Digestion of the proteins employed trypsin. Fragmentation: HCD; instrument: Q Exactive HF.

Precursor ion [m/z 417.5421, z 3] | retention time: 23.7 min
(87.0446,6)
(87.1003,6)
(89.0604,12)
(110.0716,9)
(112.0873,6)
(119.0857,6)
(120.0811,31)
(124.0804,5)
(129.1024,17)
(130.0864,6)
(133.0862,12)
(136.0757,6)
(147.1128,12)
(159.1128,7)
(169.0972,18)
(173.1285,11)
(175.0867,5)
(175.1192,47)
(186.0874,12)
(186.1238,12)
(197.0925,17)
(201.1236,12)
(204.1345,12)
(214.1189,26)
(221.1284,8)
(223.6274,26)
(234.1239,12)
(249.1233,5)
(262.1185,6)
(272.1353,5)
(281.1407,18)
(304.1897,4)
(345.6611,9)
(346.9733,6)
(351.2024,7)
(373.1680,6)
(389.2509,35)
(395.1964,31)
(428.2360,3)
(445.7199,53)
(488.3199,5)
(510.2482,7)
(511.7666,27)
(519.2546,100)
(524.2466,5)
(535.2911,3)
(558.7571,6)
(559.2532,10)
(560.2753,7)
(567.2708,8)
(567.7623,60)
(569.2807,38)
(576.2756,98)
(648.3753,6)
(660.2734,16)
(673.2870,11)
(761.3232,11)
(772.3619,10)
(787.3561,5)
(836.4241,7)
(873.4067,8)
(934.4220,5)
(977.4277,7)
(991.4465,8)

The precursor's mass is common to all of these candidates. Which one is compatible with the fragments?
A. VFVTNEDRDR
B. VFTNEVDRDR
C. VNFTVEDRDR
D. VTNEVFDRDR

C

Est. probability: 99%
Interpreted peaks: {"y_1": 175.1192, "y_3²⁺": 223.6274, "y_4²⁺": 281.1407, "y_5²⁺": 345.6611, "y_6²⁺": 395.1964, "y_7²⁺": 445.7199, "y_8²⁺": 519.2546, "y_9²⁺": 576.2756, "b_2": 214.1189, "y_2-H2O": 272.1353, "y_3-H2O": 428.2360, "y_5-NH3": 673.2870, "y_6-NH3": 772.3619, "y_7-NH3": 873.4067, "y_8-H2O²⁺": 510.2482, "y_9-H2O²⁺": 567.2708, "y_9-NH3²⁺": 567.7623, "b_2-NH3": 197.0925, "b_7-H2O": 787.3561, "a_2": 186.1238, "int TV-CO": 173.1285, "int TV": 201.1236, "int FT-CO": 221.1284, "int NF-CO": 234.1239, "int FT": 249.1233, "int NF": 262.1185, "immonium R-NH3": 112.0873, "immonium F": 120.0811}